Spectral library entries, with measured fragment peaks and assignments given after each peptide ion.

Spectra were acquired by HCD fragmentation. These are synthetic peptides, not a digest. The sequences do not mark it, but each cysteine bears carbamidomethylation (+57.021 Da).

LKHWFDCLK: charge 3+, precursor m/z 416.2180
[110.071,60] "imm(H)"
[120.081,40] "imm(F)"
[129.102,100] "y1-H2O"
[130.065,20]
[130.086,35] "y1-NH3"
[132.081,6]
[133.043,17] "imm(C(cam))"
[133.061,6]
[136.076,6]
[147.113,42] "y1"
[159.092,89] "imm(W)"
[170.060,16]
[175.119,6]
[224.176,6] "b2-H2O"
[231.124,95]
[242.186,16] "b2"
[246.127,15] "int CL-CO"
[248.150,5]
[249.134,12]
[260.196,19] "y2"
[263.103,5] "int FD"
[266.161,14] "int KH"
[269.168,8]
[274.122,7] "int CL"
[276.064,21] "int DC"
[289.135,6]
[296.150,20] "int HW-CO"
[298.139,10]
[306.161,6]
[324.145,31] "int HW"
[332.122,8]
[342.701,15]
[361.235,19] "b3-H2O"
[379.244,13] "b3"
[414.213,6] "b6++"
[420.227,44] "y3"
[422.726,7]
[423.133,26] "int FDC"
[426.189,13] "y6-NH3++"
[432.156,7]
[449.179,6] "int WFD"
[452.241,9] "int KHW"
[480.233,9]
[481.295,6]
[503.234,57] "y7++"
[508.225,6]
[518.219,6]
[535.254,57] "y4"
[558.273,5] "y8-H2O++"
[558.771,8] "y8-NH3++"
[567.282,24] "y8++"
[567.776,11]
[586.239,12] "int HWFD"
[609.212,5] "int WFDC"
[632.368,5]
[682.323,68] "y5"
[714.339,7]
[722.302,5]
[746.273,6]
[859.359,6]
[868.403,82] "y6"
[874.361,5]
[987.472,8]
[1005.458,17] "y7"
Certainty: secure

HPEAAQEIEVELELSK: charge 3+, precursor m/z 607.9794
[110.071,4] "imm(H)"
[129.102,3] "y1-H2O"
[136.076,16]
[147.113,6] "y1"
[183.113,5] "int LS-H2O"
[197.128,7]
[201.123,8] "int LS"
[211.108,4] "int EV-H2O"
[215.139,11] "int EI-CO"
[225.124,4] "int EI-H2O"
[229.118,8] "int EV"
[234.145,17] "y2"
[235.118,19] "b2"
[235.144,16]
[241.082,12]
[243.134,23] "int EI"
[258.109,4] "int QE"
[263.139,5]
[317.651,11] "b6++"
[340.149,4] "int EVE-H2O"
[342.203,5] "int IEV"
[346.151,7] "b3-H2O"
[347.229,20] "y3"
[354.166,5] "int EIE-H2O"
[358.161,5] "int EVE"
[360.199,5]
[372.177,9] "int EIE"
[382.172,17] "b7++"
[435.197,9] "b4"
[438.714,6] "b8++"
[453.234,4]
[458.262,4] "y4-H2O"
[471.245,8] "int EIEV"
[476.272,18] "y4"
[488.223,6] "b5-H2O"
[497.252,6]
[503.234,6] "b9++"
[506.236,33] "b5"
[523.263,11]
[582.278,4]
[584.288,10]
[589.355,29] "y5"
[600.288,7]
[616.283,7] "b6-H2O"
[626.274,5] "int PEAAQE"
[634.295,39] "b6"
[641.316,4]
[697.375,9]
[700.389,6] "y6-H2O"
[713.372,4]
[718.399,40] "y6"
[735.341,7] "a7"
[745.326,21] "b7-H2O"
[763.337,100] "b7"
[810.458,6]
[817.467,45] "y7"
[858.412,4] "b8-H2O"
[876.421,14] "b8"
[928.500,12] "y8-H2O"
[946.509,55] "y8"
[953.470,3]
[987.447,4] "b9-H2O"
[1005.463,17] "b9"
[1059.593,8] "y9"
Certainty: secure